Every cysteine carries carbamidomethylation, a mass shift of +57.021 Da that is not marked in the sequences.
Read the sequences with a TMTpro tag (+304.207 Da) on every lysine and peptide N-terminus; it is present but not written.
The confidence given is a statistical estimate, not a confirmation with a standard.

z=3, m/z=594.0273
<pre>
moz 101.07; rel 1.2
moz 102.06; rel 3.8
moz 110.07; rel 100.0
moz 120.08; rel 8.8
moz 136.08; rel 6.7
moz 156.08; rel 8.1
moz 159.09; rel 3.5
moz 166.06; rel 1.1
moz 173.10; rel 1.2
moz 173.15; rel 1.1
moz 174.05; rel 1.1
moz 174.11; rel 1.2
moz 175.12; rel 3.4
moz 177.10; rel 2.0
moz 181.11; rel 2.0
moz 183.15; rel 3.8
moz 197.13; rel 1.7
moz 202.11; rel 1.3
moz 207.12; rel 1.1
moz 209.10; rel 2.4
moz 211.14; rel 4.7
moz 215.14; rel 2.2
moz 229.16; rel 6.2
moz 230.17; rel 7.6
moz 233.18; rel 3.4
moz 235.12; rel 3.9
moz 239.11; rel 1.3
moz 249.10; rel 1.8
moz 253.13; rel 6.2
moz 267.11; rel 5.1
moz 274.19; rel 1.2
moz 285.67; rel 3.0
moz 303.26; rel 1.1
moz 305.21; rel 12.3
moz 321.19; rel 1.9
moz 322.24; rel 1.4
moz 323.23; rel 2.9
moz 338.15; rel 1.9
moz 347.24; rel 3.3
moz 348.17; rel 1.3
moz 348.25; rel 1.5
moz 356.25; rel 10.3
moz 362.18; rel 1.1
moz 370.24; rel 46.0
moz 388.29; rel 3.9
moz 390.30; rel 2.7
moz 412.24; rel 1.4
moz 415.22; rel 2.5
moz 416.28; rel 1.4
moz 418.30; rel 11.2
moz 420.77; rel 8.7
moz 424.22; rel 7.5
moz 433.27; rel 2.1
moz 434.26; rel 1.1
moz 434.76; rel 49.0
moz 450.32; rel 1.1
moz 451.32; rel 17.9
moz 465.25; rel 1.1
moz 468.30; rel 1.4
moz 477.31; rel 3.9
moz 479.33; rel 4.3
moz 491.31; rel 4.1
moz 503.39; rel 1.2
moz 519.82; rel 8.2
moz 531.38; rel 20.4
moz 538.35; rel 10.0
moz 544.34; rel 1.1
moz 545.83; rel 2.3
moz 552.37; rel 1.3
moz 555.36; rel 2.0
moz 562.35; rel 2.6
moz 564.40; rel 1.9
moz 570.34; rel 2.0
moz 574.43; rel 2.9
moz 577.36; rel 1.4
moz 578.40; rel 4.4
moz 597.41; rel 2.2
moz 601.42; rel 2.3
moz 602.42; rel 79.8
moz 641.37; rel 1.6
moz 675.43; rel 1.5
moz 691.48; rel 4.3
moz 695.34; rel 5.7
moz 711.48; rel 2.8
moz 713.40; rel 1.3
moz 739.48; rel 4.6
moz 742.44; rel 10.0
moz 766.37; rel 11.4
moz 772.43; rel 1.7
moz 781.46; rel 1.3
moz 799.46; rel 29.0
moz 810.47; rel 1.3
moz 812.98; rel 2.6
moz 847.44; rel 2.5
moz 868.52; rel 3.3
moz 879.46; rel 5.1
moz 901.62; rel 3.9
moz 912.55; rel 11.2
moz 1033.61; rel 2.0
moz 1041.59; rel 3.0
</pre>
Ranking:
- LLAHEIGFGSK [confident]
Modified residues: only the fixed ones
Monoisotopic mass: 1779.0540 Da
Backbone bonds with an ion: 9 of 10
Protein: Parkinson disease protein 7 (PARK7, Q99497)
Location: 112-122
Peptide ends: one end was not made by the enzyme
Peak identities:
451.32: y1
538.35: y2
742.44: y4
799.46: y5
912.55: y6
1041.59: y7
418.30: b1
531.38: b2
602.42: b3
739.48: b4
370.24: b4²⁺
868.52: b5
434.76: b5²⁺
491.31: b6²⁺
519.82: b7²⁺
577.36: y3-H2O
781.46: y5-H2O
390.30: a1
503.39: a2
574.43: a3
711.48: a4
181.11: AH-CO internal
209.10: AH internal
239.11: HE-CO internal
249.10: HE-H2O internal
267.11: HE internal
338.15: AHE internal
102.06: E immonium
110.07: H immonium
120.08: F immonium
305.21: cleaved tag

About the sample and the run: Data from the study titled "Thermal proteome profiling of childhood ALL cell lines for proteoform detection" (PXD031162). The sample derives from Homo sapiens. Proteins were subjected to digestion with trypsin. Note that the data were acquired on Q Exactive HF with HCD fragmentation.